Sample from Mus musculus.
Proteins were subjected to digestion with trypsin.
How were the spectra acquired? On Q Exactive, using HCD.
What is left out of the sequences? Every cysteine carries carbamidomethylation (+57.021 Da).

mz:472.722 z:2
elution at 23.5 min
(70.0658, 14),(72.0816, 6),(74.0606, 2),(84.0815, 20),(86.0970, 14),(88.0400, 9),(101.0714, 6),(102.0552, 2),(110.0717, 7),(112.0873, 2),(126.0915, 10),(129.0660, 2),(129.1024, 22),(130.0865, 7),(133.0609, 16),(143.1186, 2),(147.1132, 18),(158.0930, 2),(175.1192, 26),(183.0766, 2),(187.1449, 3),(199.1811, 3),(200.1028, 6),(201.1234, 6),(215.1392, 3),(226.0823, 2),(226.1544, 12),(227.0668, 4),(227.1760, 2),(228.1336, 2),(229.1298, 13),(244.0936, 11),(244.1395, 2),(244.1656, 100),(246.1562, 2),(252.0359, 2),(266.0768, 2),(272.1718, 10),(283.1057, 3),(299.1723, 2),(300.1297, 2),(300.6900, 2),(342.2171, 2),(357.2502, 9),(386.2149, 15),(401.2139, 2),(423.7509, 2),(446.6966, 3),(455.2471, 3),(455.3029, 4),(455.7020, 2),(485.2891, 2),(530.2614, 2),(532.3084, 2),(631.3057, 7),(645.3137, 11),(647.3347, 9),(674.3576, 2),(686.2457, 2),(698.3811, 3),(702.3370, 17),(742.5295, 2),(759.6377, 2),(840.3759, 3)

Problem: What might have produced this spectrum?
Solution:
1. NGQCVPNR [good, 90%]

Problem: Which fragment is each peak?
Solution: 175.12 = y1+; 386.21 = y3+; 645.31 = y5+; 300.13 = b3+; 158.09 = y1-NH3+; 283.11 = b3-NH3+; 70.07 = imm(P); 72.08 = imm(V); 101.07 = imm(Q); 112.09 = imm(R-NH3)

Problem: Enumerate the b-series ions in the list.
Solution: b3.

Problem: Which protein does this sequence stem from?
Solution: Very low-density lipoprotein receptor (Vldlr, P98156), residues 81 to 88.